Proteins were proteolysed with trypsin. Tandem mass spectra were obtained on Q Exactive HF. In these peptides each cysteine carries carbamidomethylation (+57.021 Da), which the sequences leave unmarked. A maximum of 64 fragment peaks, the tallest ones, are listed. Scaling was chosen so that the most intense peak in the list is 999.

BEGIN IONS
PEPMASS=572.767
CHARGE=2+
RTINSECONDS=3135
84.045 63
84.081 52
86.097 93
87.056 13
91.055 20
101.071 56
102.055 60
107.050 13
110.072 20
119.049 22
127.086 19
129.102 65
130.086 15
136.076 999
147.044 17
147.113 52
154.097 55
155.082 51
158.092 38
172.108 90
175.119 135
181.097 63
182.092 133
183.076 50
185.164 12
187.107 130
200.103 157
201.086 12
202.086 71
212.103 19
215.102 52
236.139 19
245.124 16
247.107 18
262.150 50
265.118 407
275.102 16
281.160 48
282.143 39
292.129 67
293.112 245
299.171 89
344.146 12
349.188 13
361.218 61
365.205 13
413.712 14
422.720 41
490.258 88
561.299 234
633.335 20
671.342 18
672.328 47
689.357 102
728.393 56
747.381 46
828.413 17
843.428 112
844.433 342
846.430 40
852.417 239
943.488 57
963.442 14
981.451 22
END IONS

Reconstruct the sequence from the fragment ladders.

The precursor, m/z 572.767 with charge state 2+, has neutral mass 1143.519 Da.

y ladder as read from the C-terminus, with water plus a proton (19.018) as the base:
y1 175.119: +156.101 = R
y2 262.150: +87.031 = S
y3 361.218: +99.068 = V
y4 490.258: +129.040 = E
y5 561.299: +71.041 = A
y6 689.357: +128.058 = Q
y7 852.417: +163.060 = Y
y8 981.451: +129.034 = E
Spacing between the final y ion and MH+: 163.08 = Y

The matched peptide reads YEYQAEVSR and has a calculated mass of 1143.520 Da.

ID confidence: confident, 99%
Identified fragments: Imm-E-H2O at 84.045, Imm-Q at 101.071, Imm-E at 102.055, Imm-Y at 136.076, y1-NH3 at 158.092, internal QA-CO at 172.108, y1 at 175.119, internal AE-H2O at 183.076, internal VS at 187.107, internal QA at 200.103, internal AE at 201.086, y2-NH3 at 245.124, y2 at 262.150, a2 at 265.118, b2-H2O at 275.102, internal YQ at 292.129, b2 at 293.112, y3 at 361.218, y4 at 490.258, y5 at 561.299, y6-H2O at 671.342, y6-NH3 at 672.328, y6 at 689.357, y7 at 852.417, y8-H2O at 963.442, y8 at 981.451